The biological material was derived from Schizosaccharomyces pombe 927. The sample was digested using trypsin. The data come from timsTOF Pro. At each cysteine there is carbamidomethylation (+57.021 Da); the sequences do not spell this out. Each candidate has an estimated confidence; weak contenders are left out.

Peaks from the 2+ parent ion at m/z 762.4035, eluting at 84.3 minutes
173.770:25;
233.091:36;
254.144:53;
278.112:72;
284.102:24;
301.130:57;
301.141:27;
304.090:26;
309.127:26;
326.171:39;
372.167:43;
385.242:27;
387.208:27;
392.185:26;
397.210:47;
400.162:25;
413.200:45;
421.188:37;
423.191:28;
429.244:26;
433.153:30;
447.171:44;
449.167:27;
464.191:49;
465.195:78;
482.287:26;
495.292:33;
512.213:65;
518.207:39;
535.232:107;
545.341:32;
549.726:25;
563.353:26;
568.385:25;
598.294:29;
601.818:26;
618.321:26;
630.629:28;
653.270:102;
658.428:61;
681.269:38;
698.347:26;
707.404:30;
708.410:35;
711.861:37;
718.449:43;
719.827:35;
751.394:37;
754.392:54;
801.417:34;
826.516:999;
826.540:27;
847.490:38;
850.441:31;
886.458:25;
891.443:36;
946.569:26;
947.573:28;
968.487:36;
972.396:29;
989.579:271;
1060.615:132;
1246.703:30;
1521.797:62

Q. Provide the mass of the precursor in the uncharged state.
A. Neutral mass = 2 × (m/z − 1.00728) = 1522.792 Da.

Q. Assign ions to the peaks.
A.
b2	278.112
internal-NW	301.130
internal-NWA	372.167
internal-ALVT	385.242
internal-WAY	421.188
y4-NH3	429.244
b3-NH3	447.171
b3	464.191
y9 2+	495.292
b4-NH3	518.207
b4	535.232
y5	545.341
y6	658.428
b5-NH3	681.269
y8	826.516
y9	989.579
y10	1060.615
y11	1246.703

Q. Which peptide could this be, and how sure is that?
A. YNWAYPALVTVAR (prob. 99%)

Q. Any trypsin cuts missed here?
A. The peptide contains none.